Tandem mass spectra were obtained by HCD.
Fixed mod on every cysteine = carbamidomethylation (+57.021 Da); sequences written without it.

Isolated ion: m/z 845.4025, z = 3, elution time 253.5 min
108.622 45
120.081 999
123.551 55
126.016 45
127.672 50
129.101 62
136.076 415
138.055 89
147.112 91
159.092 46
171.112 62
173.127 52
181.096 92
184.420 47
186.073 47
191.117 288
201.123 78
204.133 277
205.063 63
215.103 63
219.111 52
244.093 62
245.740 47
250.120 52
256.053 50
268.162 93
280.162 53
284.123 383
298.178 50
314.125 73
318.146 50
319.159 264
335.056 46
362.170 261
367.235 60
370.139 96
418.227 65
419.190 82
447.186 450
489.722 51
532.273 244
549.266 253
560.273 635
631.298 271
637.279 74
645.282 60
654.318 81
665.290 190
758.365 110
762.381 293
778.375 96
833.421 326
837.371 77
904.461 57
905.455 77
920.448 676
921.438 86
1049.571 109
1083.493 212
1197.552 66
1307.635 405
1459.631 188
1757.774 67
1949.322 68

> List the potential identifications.
AFPGEYIPTVFDNYSANVMVDGK 0.99

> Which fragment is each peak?
  147.112 y_1
  204.133 y_2
  319.159 y_3
  418.227 y_4
  549.266 y_5
  762.381 y_7
  833.421 y_8
  920.448 y_9
  1197.552 y_11
  1459.631 y_13
  219.111 b_2
  665.290 b_6
  778.375 b_7
  129.101 y_1-H2O
  191.117 a_2
  173.127 internal-TV-CO
  201.123 internal-TV
  215.103 internal-VD
  284.123 internal-PGE
  362.170 internal-VFD
  447.186 internal-PGEY
  560.273 internal-PGEYI
  120.081 imm. F
  136.076 imm. Y

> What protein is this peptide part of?
Ras-related C3 botulinum toxin substrate 1 (RAC1, P63000), residues 27 to 49 (not unique: other genes encoding it, 1).